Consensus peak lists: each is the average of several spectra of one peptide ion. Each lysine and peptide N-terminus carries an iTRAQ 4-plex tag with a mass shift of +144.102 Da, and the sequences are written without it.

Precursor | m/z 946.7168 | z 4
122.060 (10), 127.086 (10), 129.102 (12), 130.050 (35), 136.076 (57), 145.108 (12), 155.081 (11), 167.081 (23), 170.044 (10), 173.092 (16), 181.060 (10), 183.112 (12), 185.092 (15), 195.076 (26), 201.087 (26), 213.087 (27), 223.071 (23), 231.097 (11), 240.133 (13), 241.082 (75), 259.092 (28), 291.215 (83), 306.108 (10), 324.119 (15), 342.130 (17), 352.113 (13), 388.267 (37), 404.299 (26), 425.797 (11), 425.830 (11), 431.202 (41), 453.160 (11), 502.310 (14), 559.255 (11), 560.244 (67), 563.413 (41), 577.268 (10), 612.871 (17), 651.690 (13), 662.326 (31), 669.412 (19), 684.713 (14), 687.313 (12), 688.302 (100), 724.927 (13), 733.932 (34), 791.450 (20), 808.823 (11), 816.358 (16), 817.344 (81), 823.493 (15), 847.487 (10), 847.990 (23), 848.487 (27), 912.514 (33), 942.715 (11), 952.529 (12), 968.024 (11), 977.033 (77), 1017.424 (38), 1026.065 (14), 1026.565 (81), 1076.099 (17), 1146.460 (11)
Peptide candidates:
1. NGNEQEEAEEETEVVEEIDELKEMEKK, near certain
Chemical formula: C147[13C]12H259N37[15N]4O62S | Theoretical neutral mass: 3782.8379 Da | Stretches of unproven order: N1-E4, E7-E13, M24-E25
Fragment assignments:
ion	m/z
whole tag	145.11
y1	291.22
b4	559.26
y2	563.41
y6²⁺	612.87
y12³⁺	651.69
internal KEME	662.33
y7²⁺	669.41
y13³⁺	684.71
b5	687.31
y8-H2O²⁺	724.93
y8²⁺	733.93
y9²⁺	791.45
b6	816.36
y4	823.49
y10²⁺	847.99
y10²⁺ 13C	848.49
y11²⁺	912.51
y5	952.53
y12-H2O²⁺	968.02
y12²⁺	977.03
y13²⁺	1026.57
y14²⁺	1076.10

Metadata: The sample analysed here came from Plasmodium falciparum. Spectra were acquired by HCD fragmentation.